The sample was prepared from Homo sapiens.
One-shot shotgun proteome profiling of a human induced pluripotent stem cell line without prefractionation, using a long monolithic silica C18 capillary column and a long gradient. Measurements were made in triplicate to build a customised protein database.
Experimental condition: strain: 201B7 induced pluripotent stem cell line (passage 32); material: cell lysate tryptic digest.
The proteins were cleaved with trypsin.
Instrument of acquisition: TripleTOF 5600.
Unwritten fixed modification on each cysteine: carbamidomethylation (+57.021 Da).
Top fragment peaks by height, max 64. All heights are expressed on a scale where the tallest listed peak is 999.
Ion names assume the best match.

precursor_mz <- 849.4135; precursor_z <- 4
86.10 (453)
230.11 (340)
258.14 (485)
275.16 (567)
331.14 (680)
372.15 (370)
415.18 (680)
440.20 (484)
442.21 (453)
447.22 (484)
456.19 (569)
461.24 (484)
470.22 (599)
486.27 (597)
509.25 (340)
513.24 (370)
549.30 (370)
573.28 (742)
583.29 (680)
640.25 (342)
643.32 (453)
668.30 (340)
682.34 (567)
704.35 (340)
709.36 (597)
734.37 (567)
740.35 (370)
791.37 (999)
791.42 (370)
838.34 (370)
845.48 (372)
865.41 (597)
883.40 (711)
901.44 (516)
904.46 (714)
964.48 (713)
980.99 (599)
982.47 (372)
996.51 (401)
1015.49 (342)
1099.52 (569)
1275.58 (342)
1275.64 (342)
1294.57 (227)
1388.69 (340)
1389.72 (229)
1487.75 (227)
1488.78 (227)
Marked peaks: y5 (734.37); y6 (791.37); y7 (904.46); y10 (1275.64); y11 (1388.69); y12 (1487.75); y17^2 (980.99); b8 (901.44); y2-NH3 (258.14); y8-NH3 (1015.49); b5-H2O (583.29); b6-H2O (682.34); internal-LGC (331.14); internal-DQQ (372.15)
Possible peptides:
1. IWDVSVNSVVSTFPMGSTVLDQQLGCLWQK (prob. 90%)
Modifications: only the fixed ones; Backbone bonds with an ion: 8 of 29; Organism: Homo sapiens; Order not shown by the fragments: I1-S8, V9-F13, P14-T18, D21-Q23, C26-K30